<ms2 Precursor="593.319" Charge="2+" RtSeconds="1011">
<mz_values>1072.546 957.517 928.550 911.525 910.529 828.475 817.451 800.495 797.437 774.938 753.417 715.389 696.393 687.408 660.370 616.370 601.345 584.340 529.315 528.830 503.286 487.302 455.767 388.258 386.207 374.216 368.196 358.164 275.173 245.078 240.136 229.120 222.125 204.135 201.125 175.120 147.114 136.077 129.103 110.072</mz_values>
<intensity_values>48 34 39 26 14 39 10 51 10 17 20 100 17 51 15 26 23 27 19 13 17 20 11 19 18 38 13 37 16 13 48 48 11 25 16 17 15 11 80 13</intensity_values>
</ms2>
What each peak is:
715.389: y7
229.120: b2
1072.546: y10
828.475: y8
374.216: y4
358.164: b3
957.517: y9
601.345: y6
487.302: y5
175.120: y1
201.125: a2
Candidate: IDEINNLGAAR (almost certain, 99%)
Modified residues: none | Formula: C49H84N16O18 | Calculated monoisotopic mass: 1184.6149 Da | Cleavages seen: 8 of 10 | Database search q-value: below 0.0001 | Source protein: CoA-substrate-specific enzyme activase domain protein (DEACI_2070, A0A8S0WNM3) | Order not fixed by the main ion series: G8-A10
Probably co-isolated: EKQLALDLAGK [z=2] - y1 147.114, y2 204.135, y3 275.173, b3 386.207, y4 388.258, y5 503.286, y6 616.370, y7 687.408, y8 800.495, b8 911.525, y9 928.550

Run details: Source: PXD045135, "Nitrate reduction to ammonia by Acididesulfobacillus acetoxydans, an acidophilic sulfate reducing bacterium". Sampled organism(s): Acididesulfobacillus acetoxydans. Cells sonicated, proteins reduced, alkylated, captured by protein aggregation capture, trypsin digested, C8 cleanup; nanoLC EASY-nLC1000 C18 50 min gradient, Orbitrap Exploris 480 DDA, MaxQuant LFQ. Conditions of this sample: strain: DSM 29876; material: cells; medium: anoxic basal medium with glycerol and yeast extract; time: mid-exponential phase; treatment: nitrate as electron acceptor (20 mM nitrate). Enzyme: trypsin. Setup: Orbitrap Exploris 480, HCD.